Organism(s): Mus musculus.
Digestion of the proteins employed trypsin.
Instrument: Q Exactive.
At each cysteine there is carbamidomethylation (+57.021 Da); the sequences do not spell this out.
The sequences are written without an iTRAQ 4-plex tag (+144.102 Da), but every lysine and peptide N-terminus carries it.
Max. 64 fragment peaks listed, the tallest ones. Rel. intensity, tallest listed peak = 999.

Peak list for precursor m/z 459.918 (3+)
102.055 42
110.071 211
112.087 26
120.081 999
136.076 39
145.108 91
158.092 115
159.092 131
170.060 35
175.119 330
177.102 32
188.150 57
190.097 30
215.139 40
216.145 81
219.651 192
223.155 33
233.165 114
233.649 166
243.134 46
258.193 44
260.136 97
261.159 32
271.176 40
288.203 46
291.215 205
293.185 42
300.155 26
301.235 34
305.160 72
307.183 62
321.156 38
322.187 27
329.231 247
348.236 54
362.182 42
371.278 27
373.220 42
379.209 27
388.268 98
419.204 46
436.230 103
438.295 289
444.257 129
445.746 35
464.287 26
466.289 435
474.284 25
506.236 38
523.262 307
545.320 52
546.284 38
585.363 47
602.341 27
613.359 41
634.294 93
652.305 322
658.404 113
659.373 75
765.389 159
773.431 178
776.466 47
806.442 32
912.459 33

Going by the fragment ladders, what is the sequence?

Precursor m/z 459.918 at 3+ works out to 1376.732 Da neutral mass.

Stepping through the y ions from the C-terminus, beginning from water plus a proton (19.018):
y1 175.119: +156.101 = R
y2 322.187: +147.068 = F
y3 379.209: +57.022 = G
y4 436.230: +57.021 = G
y5 523.262: +87.032 = S
y6 652.305: +129.043 = E
y7 765.389: +113.084 = L/I
y8 912.459: +147.070 = F
Subtract the last y ion from the whole peptide (MH+): 465.28 = residues left unassigned

b series, read from the N-terminus, starting from a proton (1.007):
b1 216.145: +215.138 = A with the terminal +144.10
b2 329.231: +113.086 = L/I
b3 466.289: +137.058 = H
b4 613.359: +147.070 = F

For the matched peptide, ALHFLESGGFR, the calculated mass is 1376.732 Da. The masses do not tell L from I, so that choice is not read from the ladders.

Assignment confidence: firm
Explained peaks:
- 102.055: immonium E
- 110.071: immonium H
- 112.087: immonium R-NH3
- 120.081: immonium F
- 145.108: cleaved tag
- 158.092: y1-NH3
- 175.119: y1
- 188.150: a1
- 215.139: int(LE-CO)
- 216.145: b1
- 233.165: int(FL-CO)
- 233.649: b3(2+)
- 243.134: int(LE)
- 261.159: int(FL)
- 301.235: a2
- 305.160: y2-NH3
- 307.183: b4(2+)
- 322.187: y2
- 329.231: b2
- 362.182: y3-NH3
- 379.209: y3
- 419.204: y4-NH3
- 436.230: y4
- 438.295: a3
- 466.289: b3
- 506.236: y5-NH3
- 523.262: y5
- 585.363: a4
- 613.359: b4
- 634.294: y6-H2O
- 652.305: y6
- 765.389: y7
- 912.459: y8